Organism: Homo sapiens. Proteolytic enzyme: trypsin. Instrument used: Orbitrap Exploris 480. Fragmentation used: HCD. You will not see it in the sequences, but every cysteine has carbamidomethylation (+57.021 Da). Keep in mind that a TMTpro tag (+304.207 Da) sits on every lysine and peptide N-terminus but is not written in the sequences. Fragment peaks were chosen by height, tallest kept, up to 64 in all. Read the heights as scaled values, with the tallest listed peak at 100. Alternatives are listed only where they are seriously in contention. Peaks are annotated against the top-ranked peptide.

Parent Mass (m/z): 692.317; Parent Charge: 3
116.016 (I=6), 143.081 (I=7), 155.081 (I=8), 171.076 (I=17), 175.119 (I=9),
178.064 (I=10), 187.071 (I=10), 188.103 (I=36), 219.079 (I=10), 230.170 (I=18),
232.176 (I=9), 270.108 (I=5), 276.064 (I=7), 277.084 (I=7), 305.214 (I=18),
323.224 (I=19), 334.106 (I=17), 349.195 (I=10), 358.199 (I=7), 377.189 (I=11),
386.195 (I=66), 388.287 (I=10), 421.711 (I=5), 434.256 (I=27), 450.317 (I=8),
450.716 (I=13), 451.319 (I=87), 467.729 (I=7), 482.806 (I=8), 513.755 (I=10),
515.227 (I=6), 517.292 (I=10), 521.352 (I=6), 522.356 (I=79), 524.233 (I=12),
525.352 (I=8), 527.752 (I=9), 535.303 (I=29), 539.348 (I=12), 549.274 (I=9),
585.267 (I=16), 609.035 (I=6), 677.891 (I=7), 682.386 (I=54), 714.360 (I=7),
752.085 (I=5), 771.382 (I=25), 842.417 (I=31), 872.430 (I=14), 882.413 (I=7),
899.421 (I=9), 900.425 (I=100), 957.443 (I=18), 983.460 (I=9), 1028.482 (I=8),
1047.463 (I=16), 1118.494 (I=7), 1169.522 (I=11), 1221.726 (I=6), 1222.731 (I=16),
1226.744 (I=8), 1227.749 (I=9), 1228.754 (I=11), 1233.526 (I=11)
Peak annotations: 305.21 is whole tag; 421.71 is y4²⁺; 434.26 is b1; 451.32 is y1; 517.29 is b2-H2O; 522.36 is y2; 535.30 is b2; 682.39 is y3; 842.42 is y4; 957.44 is y5; 1028.48 is y6; 1047.46 is b6; 1118.49 is b7; 1233.53 is b8
Best candidate: ETYGEM[Dioxidation]ADCCAK
ID confidence: 85%
Alternative assignments: none of these [15%]
Modifications: dioxidation on M6 | Molecular formula: C72[13C]14H137N17[15N]4O31S3 | Monoisotopic mass: 2073.9303 Da | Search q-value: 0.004 | Species: Homo sapiens | Precursor neutral mass: 2073.929 Da